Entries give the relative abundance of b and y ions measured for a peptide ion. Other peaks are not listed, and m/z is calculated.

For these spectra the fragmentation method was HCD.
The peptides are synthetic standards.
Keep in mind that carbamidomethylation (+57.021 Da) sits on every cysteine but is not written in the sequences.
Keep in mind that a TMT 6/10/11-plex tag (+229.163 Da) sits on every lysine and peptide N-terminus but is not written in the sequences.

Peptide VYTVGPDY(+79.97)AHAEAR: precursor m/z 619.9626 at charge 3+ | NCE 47
175.119 64 y1
246.156 69 y2
292.151 17 y5(2+)
329.239 99 b1
375.199 17 y3
446.236 52 y4
492.302 98 b2
583.295 39 y5
593.350 100 b3
654.332 15 y6
692.418 20 b4
749.440 22 b5
897.361 10 y7
961.519 8 b7
1012.388 8 y8

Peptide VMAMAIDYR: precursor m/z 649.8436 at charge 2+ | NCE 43
175.119 28 y1
329.239 22 b1
338.182 100 y2
453.209 2 y3
460.279 17 b2
531.316 22 b3
637.330 1 y5
662.357 17 b4
733.394 11 b5
839.408 1 y7
846.478 1 b6
961.505 3 b7
970.448 2 y8

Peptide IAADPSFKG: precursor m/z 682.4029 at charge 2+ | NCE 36
343.254 44 b1
414.291 27 b2
433.297 17 y2
485.328 12 b3
580.366 10 y3
600.355 100 b4
667.398 5 y4
764.450 84 y5
784.440 3 b6
879.477 4 y6
950.514 3 y7
1021.552 5 y8

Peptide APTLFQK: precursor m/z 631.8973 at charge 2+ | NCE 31
301.207 100 b1
376.276 17 y1
398.260 2 b2
481.797 23 y6(2+)
499.308 5 b3
504.334 16 y2
612.392 14 b4
651.403 25 y3
759.460 9 b5
764.487 8 y4
865.534 5 y5
887.519 7 b6
962.587 95 y6

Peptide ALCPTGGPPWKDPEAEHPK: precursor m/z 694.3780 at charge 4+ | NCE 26
237.168 6 y2(2+)
301.207 5 b1
305.697 15 y3(2+)
370.219 2 y4(2+)
376.276 8 y1
405.737 7 y5(2+)
414.291 8 b2
473.328 100 y2
518.785 45 y7(2+)
574.322 24 b3
597.998 2 y11(3+)
610.387 7 y3
630.349 15 y12(3+)
649.356 3 y13(3+)
668.363 3 y14(3+)
734.397 4 y16(3+)
739.430 2 y4
754.927 2 y9(2+)
768.061 15 b17(3+)
772.422 5 b5
787.740 1 y17(3+)
810.467 3 y5
812.458 6 b11(2+)
825.435 1 y18(3+)
829.444 7 b6
847.967 4 y10(2+)
869.971 65 b12(2+)
886.465 30 b7
896.493 18 y11(2+)
945.020 7 y12(2+)
973.530 3 y13(2+)
983.019 9 b14(2+)
983.518 11 b8
1002.041 6 y14(2+)
1018.537 8 b15(2+)
1036.562 8 y7
1052.565 2 y15(2+)
1083.059 34 b16(2+)
1101.091 3 y16(2+)
1151.589 3 y8

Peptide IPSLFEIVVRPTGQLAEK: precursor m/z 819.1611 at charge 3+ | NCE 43
343.254 100 b1
376.276 34 y1
440.307 2 b2
505.318 14 y2
527.339 6 b3
536.814 2 y8(2+)
576.355 19 y3
614.864 3 y9(2+)
640.423 14 b4
664.398 3 y10(2+)
689.440 11 y4
692.432 2 b10(2+)
713.933 4 y11(2+)
770.475 11 y12(2+)
787.492 8 b5
817.498 2 y5
834.996 3 y13(2+)
874.520 6 y6
884.022 1 b14(2+)
908.530 5 y14(2+)
916.534 21 b6
965.072 3 y15(2+)
975.567 3 y7
1008.588 5 y16(2+)
1029.618 7 b7
1057.115 51 y17(2+)
1072.620 23 y8
1128.687 3 b8
1227.755 1 b9
1228.721 3 y9
1327.790 2 y10
1426.858 3 y11
1581.957 2 b12
1668.985 1 y13

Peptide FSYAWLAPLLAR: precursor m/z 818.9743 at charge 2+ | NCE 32
175.119 61 y1
246.156 11 y2
359.240 6 y3
377.239 70 b1
464.271 48 b2
569.377 37 y5
627.334 43 b3
640.414 43 y6
698.371 73 b4
753.498 38 y7
884.450 67 b5
939.577 48 y8
997.534 60 b6
1010.615 47 y9
1068.572 100 b7
1173.678 32 y10
1260.710 73 y11
1278.708 13 b9
1391.792 6 b10
1462.830 12 b11

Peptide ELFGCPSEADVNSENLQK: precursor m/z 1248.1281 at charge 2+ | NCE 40
359.213 100 b1
376.276 44 y1
472.297 64 b2
504.334 29 y2
617.418 15 y3
619.365 42 b3
676.387 30 b4
731.461 18 y4
836.417 38 b5
860.504 7 y5
947.536 11 y6
1020.502 6 b7
1061.579 12 y7
1149.545 10 b8
1160.647 10 y8
1220.582 4 b9
1275.674 6 y9
1335.609 22 b10
1346.711 4 y10
1562.786 3 y12
1659.839 7 y13

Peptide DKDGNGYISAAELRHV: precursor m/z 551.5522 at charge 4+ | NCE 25
362.709 10 y6(2+)
398.227 5 y7(2+)
409.245 5 b3(2+)
411.246 5 y3
441.743 19 y8(2+)
498.285 10 y9(2+)
523.288 52 b6(2+)
524.330 10 y4
604.819 100 b7(2+)
650.355 10 b14(3+)
653.373 19 y5
661.361 33 b8(2+)
704.877 14 b9(2+)
724.410 24 y6
740.396 10 b10(2+)
795.447 10 y7
882.479 29 y8

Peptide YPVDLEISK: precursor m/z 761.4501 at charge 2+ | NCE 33
376.276 11 y1
393.234 100 b1
463.308 22 y2
490.286 3 b2
565.337 5 y8(2+)
576.392 19 y3
589.355 5 b3
704.382 35 b4
817.466 5 b5
818.518 35 y5
933.545 8 y6
946.508 11 b6
1032.614 3 y7
1059.592 3 b7
1129.667 62 y8
1146.624 3 b8

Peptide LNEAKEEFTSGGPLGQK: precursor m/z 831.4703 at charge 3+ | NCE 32
343.254 41 b1
376.276 68 y1
386.250 23 y5(2+)
414.761 8 y6(2+)
443.271 2 y7(2+)
457.297 15 b2
486.787 3 y8(2+)
504.334 28 y2
507.821 25 b5(2+)
537.311 2 y9(2+)
561.356 94 y3
572.342 48 b6(2+)
586.340 31 b3
636.864 100 b7(2+)
657.377 13 b4
674.440 16 y4
710.398 64 b8(2+)
760.922 61 b9(2+)
771.493 55 y5
804.438 43 b10(2+)
828.514 31 y6
832.948 40 b11(2+)
861.459 84 b12(2+)
885.536 46 y7
909.986 11 b13(2+)
918.517 11 y13(2+)
954.036 23 y14(2+)
966.528 24 b14(2+)
972.568 44 y8
995.038 16 b15(2+)
1014.635 4 b5
1018.557 9 y15(2+)
1059.068 18 b16(2+)
1073.615 28 y9
1075.578 33 y16(2+)
1143.677 4 b6
1220.684 20 y10
1272.720 6 b7
1349.726 10 y11
1419.788 4 b8
1478.769 6 y12
1520.836 3 b9
1607.868 2 b10
1664.890 3 b11
1721.911 5 b12

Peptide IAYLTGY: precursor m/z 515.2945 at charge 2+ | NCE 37
182.081 64 y1
239.103 36 y2
340.150 5 y3
343.254 22 b1
414.291 50 b2
577.355 100 b3
690.439 39 b4
791.486 16 b5
848.508 9 b6